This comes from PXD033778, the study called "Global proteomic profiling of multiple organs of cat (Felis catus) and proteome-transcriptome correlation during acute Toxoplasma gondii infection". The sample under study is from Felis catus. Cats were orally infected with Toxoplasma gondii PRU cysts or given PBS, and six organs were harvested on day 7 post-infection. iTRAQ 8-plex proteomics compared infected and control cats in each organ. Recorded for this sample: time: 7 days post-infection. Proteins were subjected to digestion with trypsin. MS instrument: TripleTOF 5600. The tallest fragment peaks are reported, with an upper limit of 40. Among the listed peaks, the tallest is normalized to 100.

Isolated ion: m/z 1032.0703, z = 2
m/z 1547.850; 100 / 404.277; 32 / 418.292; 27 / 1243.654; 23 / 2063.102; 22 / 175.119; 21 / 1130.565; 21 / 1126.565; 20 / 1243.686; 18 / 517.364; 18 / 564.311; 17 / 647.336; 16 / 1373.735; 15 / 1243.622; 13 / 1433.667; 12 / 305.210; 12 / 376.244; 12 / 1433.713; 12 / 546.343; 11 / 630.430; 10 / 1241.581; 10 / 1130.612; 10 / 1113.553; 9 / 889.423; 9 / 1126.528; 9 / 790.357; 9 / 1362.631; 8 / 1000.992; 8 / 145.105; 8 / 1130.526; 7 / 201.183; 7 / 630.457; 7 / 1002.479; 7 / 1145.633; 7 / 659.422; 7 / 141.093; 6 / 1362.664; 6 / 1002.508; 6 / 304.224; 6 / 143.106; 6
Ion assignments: 175.119 is y1, 305.210 is cleaved tag, 404.277 is b1, 517.364 is b2, 630.457 is b3, 647.336 is y6, 1362.664 is y13, 1433.667 is y14
Proposed peptide: (+304.21)-VLLAEALETGDLSGQSR (90%)
Chemical formula: C81[13C]7H151N24[15N]O31 | Backbone bonds with an ion: 6 of 16 | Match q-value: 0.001 | Protein: Gasdermin D (GSDMD, A0ABI7VV25) | Organism: Felis catus | Order not fixed by the main ion series: E5-D11, L12-S16